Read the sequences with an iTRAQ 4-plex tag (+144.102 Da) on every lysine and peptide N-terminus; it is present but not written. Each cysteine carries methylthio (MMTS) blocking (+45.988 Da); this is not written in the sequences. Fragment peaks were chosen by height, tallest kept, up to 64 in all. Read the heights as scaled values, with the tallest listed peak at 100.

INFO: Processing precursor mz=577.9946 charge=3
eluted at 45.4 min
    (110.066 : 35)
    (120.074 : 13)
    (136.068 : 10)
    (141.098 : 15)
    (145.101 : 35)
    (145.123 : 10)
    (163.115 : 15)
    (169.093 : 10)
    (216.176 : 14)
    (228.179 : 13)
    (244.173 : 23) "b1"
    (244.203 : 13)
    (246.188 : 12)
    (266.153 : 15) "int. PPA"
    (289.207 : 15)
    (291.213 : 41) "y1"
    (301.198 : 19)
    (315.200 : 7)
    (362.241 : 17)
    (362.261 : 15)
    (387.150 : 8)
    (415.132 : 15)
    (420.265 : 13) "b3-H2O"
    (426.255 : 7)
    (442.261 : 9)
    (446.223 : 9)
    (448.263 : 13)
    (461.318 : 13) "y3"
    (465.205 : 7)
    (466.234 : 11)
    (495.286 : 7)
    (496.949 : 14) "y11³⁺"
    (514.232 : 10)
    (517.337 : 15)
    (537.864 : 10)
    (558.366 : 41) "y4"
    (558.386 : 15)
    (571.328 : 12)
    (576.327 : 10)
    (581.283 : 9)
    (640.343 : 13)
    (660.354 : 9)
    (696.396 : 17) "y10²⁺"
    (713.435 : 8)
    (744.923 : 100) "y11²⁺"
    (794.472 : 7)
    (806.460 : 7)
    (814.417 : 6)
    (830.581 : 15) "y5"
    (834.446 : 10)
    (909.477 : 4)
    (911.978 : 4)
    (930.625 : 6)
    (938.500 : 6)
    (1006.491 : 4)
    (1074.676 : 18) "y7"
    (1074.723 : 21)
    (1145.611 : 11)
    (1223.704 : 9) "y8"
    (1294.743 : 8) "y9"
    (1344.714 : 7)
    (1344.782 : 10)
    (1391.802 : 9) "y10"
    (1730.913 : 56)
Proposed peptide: VPPACPFKPVAK (confidence 90%)
Modifications: only the fixed ones | Calculated mass: 1730.9941 Da | Bond coverage: 9 of 11 | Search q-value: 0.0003 | Observed mass: 1730.962 Da | Residues whose order the peaks leave open: P6-F7, V10-A11

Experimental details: This sample is of Arabidopsis thaliana origin. Recorded for this sample: material: root; fraction: SCX fraction 48. The protein sample was treated with trypsin for digestion. Instrument used: TripleTOF 5600.